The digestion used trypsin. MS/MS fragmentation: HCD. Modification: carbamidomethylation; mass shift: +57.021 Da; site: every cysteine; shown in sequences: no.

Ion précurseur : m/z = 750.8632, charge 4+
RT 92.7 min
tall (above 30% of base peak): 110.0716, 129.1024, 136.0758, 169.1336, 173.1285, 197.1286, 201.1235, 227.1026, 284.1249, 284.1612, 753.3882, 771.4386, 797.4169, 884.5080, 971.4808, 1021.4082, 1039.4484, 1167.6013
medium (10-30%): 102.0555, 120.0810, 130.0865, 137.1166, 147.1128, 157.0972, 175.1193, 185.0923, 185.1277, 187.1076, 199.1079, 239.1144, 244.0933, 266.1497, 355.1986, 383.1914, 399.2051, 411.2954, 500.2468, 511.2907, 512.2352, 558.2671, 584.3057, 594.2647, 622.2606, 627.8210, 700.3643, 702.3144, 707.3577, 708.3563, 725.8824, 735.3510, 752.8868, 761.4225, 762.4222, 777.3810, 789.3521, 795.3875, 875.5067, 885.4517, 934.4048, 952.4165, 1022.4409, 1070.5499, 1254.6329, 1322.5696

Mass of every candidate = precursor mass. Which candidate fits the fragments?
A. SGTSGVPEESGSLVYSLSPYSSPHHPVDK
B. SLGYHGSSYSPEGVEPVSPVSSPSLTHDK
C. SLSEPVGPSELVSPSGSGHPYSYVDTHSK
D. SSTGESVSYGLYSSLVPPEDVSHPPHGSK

B

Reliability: 99%
Labelled peaks: 136.0758: imm Y, 169.1336: internal PV-CO, 971.4808: y9, 797.4169: y7, 284.1612: internal PVS, 173.1285: a2, 197.1286: internal PV, 1039.4484: b10, 129.1024: y1-H2O, 1167.6013: y11, 110.0716: imm H, 227.1026: internal PE, 201.1235: b2, 284.1249: internal PEG, 512.2352: internal PEGVE, 147.1128: y1, 185.0923: internal SP, 157.0972: internal GV, 1254.6329: y12, 266.1497: internal PVS-H2O, 584.3057: y11^2, 199.1079: internal PE-CO, 952.4165: b9, 239.1144: internal TH, 627.8210: y12^2, 934.4048: b9-H2O, 500.2468: y4, 130.0865: y1-NH3, 725.8824: y14^2, 558.2671: b5, 383.1914: internal PEGV, 1322.5696: b13, 102.0555: imm E, 187.1076: internal VS, 702.3144: b7, 789.3521: b8, 1070.5499: y10, 700.3643: y6